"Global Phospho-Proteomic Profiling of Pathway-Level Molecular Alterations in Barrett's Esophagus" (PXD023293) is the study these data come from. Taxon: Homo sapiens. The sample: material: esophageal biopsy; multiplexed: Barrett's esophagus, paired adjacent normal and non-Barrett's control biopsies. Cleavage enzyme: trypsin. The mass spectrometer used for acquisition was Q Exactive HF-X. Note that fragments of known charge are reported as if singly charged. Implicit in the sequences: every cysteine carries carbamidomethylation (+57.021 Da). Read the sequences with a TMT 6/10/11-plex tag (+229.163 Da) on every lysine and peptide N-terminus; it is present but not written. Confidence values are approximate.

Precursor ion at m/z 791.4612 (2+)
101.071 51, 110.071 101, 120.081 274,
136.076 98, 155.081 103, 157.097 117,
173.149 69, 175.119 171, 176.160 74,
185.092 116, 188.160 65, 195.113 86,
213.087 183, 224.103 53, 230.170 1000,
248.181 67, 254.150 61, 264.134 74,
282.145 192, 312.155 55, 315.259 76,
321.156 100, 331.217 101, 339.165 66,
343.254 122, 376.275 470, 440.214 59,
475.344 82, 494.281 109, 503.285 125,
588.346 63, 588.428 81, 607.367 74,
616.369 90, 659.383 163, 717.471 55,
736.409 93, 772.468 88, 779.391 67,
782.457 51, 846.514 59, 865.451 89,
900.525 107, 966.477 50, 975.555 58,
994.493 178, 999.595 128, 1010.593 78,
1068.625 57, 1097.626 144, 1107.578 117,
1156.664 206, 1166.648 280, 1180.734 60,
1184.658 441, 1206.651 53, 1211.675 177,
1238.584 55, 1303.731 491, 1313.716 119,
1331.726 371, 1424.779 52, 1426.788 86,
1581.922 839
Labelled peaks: y1 (376.275), y2 (475.344), y3 (588.428), y4 (717.471), y5 (846.514), y6 (975.555), b1 (331.217), b2 (494.281), b3 (607.367), b4 (736.409), b5 (865.451), b6 (994.493), b7 (1107.578), b8 (1206.651), parent-H2O²⁺ (782.457), parent (1581.922), Imm-Y (136.076), intact tag (230.170)
Likeliest peptide: TYLEEELVK (99%)
Formula: C67[13C]8H122N12[15N]2O22 | Precursor error: +0.7 ppm | Explained intensity: 38% | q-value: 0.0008 | From protein: Inositol-trisphosphate 3-kinase C (ITPKC, Q96DU7) | Observed mass: 1580.908 Da | Order not fixed by the main ion series: none